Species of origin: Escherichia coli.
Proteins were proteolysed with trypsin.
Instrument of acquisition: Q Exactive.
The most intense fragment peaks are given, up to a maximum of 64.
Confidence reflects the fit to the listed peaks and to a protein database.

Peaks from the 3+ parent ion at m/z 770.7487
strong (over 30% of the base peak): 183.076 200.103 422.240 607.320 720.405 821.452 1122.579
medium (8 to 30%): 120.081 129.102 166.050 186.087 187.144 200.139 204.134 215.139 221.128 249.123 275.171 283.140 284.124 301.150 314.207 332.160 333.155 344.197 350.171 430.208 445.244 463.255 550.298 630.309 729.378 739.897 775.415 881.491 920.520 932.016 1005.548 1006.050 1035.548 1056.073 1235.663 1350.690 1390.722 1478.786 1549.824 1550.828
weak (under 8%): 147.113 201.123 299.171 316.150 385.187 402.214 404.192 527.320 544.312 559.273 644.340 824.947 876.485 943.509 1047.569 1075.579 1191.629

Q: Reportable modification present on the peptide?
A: No.

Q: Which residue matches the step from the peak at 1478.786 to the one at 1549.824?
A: The gap is 71.038, which matches alanine (A), residue mass 71.037.

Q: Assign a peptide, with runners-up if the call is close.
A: {"AQTFTLVAKDLSDVTLGQFAGK": "99%"}

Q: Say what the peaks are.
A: y6 607.320; y8 821.452; b2 200.103; y7 720.405; b2-NH3 183.076; y4 422.240; y11 1122.579; y3 275.171; b3 301.150; y2 204.134; y1-H2O 129.102; b3-H2O 283.140; y13 1350.690; y20++ 1056.073; y10 1035.548; y9 920.520; TL internal 215.139; TFT internal 350.171; TF internal 249.123; TF-CO internal 221.128; TFT-H2O internal 332.160; y14 1478.786; TL-CO internal 187.144; y15 M+1 1550.828; y15 1549.824; y19++ M+1 1006.050; y18++ 932.016; b13 1390.722; y5 550.298; y14++ 739.897; TFTL internal 463.255; GQF internal 333.155; AK internal 200.139; y12 1235.663; b3-NH3 284.124; y15++ 775.415; imm. F 120.081; b4-H2O 430.208; y17++ 881.491; TLV internal 314.207; y19++ 1005.548; GQ internal 186.087; y16++ 824.947; y1 147.113; DLS internal 316.150; b6-H2O 644.340; LS internal 201.123; b10 1075.579; LGQ internal 299.171; y20-NH3++ 1047.569; GQFA internal 404.192

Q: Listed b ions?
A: b2, b3, b10 and b13.

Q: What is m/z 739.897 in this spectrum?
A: Peak at m/z 739.897, assigned y14++: the last 14 residues (KDLSDVTLGQFAGK), charge 2+.

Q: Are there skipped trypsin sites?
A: 1 found, after K9.